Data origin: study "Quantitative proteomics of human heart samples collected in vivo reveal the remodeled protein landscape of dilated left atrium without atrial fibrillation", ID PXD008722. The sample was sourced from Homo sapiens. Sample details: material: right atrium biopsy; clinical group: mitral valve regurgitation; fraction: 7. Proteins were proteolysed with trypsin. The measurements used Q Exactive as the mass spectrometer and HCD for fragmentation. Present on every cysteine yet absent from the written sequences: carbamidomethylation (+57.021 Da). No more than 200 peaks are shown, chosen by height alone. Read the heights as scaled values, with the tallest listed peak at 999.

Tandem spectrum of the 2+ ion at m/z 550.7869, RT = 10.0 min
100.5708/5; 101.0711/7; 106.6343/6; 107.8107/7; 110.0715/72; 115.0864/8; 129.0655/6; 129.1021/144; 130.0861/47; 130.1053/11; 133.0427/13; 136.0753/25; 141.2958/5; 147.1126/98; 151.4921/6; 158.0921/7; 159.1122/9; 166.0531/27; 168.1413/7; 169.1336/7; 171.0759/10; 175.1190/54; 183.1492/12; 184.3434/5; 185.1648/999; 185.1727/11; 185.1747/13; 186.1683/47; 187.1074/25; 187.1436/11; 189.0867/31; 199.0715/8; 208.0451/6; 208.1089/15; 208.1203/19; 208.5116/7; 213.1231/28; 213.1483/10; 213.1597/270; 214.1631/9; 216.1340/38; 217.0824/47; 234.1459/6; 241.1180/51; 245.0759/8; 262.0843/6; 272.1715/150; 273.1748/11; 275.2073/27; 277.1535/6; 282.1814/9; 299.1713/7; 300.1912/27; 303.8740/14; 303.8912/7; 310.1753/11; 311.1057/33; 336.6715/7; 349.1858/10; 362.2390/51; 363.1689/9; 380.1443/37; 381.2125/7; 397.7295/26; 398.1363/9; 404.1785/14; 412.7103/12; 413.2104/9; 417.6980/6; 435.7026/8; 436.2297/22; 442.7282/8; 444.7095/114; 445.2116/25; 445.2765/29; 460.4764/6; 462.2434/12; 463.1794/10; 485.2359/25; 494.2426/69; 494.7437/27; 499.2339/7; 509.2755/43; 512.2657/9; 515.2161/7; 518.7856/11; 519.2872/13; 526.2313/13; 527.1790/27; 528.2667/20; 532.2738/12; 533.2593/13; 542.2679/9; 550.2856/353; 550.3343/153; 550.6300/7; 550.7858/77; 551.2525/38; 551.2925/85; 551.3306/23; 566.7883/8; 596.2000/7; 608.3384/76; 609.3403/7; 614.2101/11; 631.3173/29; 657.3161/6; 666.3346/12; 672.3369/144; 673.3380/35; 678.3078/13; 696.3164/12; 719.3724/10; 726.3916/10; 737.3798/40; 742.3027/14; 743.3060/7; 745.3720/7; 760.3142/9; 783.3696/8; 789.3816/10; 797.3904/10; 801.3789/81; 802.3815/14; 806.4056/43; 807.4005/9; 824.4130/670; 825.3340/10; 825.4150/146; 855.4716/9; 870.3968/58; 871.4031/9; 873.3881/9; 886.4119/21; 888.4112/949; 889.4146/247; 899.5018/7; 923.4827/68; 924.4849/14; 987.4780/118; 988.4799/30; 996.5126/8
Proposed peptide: LVSEYM[+15.9949]SKK
Conf.: very strong, 99%
Modified residues: oxidation on M6
Molecular formula: C48H81N11O16S
Precursor error: +0.8 ppm
Matched intensity: 76%
Source protein: Alcohol dehydrogenase class-3 (ADH5, P11766)
Position in protein: 331-339
Order not shown by the fragments: none
Peak identities: 147.1126 -> y1; 275.2073 -> y2; 362.2390 -> y3; 509.2755 -> y4; 672.3369 -> y5; 336.6715 -> y5(2+); 801.3789 -> y6; 888.4112 -> y7; 444.7095 -> y7(2+); 987.4780 -> y8; 494.2426 -> y8(2+); 213.1597 -> b2; 300.1912 -> b3; 129.1021 -> y1-H2O; 130.0861 -> y1-NH3; 445.2765 -> y4-CH4SO; 608.3384 -> y5-CH4SO; 737.3798 -> y6-CH4SO; 783.3696 -> y6-H2O; 824.4130 -> y7-CH4SO; 870.3968 -> y7-H2O; 412.7103 -> y7-CH4SO(2+); 435.7026 -> y7-H2O(2+); 923.4827 -> y8-CH4SO; 462.2434 -> y8-CH4SO(2+); 485.2359 -> y8-H2O(2+); 282.1814 -> b3-H2O; 185.1648 -> a2; 518.7856 -> precursor-CH4SO(2+); 542.2679 -> precursor-NH3(2+); 550.7858 -> precursor(2+); 159.1122 -> VS-CO internal; 187.1074 -> VS internal; 189.0867 -> SE-CO internal; 199.0715 -> SE-H2O internal; 216.1340 -> SK internal; 217.0824 -> SE internal; 311.1057 -> YM[+15.9949] internal; 363.1689 -> M[+15.9949]SK internal; 380.1443 -> SEY internal; 398.1363 -> YM[+15.9949]S internal; 526.2313 -> YM[+15.9949]SK internal; 527.1790 -> SEYM[+15.9949] internal; 136.0753 -> Y immonium; 130.1053 -> y1-H2O iso1; 186.1683 -> a2 iso1; 214.1631 -> b2 iso1; 413.2104 -> y7-CH4SO(2+) iso1; 445.2116 -> y7(2+) iso1; 494.7437 -> y8(2+) iso1; 519.2872 -> precursor-CH4SO(2+) iso1; 551.2925 -> precursor(2+) iso1; 609.3403 -> y5-CH4SO iso1; 673.3380 -> y5 iso1; 802.3815 -> y6 iso1; 825.4150 -> y7-CH4SO iso1; 871.4031 -> y7-H2O iso1; 889.4146 -> y7 iso1; 924.4849 -> y8-CH4SO iso1; 988.4799 -> y8 iso1